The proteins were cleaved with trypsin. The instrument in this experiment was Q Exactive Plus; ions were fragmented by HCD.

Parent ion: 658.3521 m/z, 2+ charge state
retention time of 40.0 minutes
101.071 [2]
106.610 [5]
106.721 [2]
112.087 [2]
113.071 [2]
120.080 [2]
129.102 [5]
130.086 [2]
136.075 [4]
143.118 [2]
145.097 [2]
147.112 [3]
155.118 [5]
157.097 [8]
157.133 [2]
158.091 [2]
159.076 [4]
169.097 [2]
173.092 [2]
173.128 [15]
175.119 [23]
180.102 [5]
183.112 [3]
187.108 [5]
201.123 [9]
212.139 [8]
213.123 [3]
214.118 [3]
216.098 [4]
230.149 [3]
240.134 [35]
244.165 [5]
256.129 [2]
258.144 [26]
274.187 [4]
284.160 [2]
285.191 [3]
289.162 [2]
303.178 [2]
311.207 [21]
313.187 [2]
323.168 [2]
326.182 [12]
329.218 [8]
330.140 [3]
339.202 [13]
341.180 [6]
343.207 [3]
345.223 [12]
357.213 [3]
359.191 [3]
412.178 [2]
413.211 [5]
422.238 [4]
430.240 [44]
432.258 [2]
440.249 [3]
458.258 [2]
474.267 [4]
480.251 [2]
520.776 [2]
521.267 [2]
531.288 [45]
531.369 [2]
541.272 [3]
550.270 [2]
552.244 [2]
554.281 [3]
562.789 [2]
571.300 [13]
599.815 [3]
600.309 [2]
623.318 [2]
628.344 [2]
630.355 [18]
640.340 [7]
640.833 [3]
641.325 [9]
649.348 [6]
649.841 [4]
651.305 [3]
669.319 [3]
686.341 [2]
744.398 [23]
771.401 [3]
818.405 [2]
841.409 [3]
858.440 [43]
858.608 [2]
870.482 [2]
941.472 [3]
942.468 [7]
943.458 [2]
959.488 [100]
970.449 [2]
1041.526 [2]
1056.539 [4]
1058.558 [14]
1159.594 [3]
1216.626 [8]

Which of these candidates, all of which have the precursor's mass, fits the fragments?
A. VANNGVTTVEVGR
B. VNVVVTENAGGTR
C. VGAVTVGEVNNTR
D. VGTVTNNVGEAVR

D.

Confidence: 0.99
Annotated peaks: 112.087 Imm-R-NH3; 129.102 a2; 157.097 b2; 158.091 y1-NH3; 159.076 int GT; 173.128 int TV-CO; 175.119 y1; 183.112 int TV-H2O; 201.123 int TV; 214.118 int NV; 216.098 int TN; 230.149 a3; 240.134 b3-H2O; 258.144 b3; 274.187 y2; 329.218 a4; 330.140 int TNN; 339.202 b4-H2O; 345.223 y3; 357.213 b4; 359.191 int GTVT; 440.249 b5-H2O; 458.258 b5; 474.267 y4; 480.251 y9^2; 520.776 y10-H2O^2; 521.267 y10-NH3^2; 531.288 y5; 571.300 y11-H2O^2; 599.815 y12-H2O^2; 630.355 y6; 649.348 prec-H2O^2; 649.841 prec-NH3^2; 669.319 b7-NH3; 686.341 b7; 744.398 y7; 841.409 y8-NH3; 858.440 y8; 941.472 y9-H2O; 942.468 y9-NH3; 959.488 y9; 1041.526 y10-NH3; 1058.558 y10; 1159.594 y11; 1216.626 y12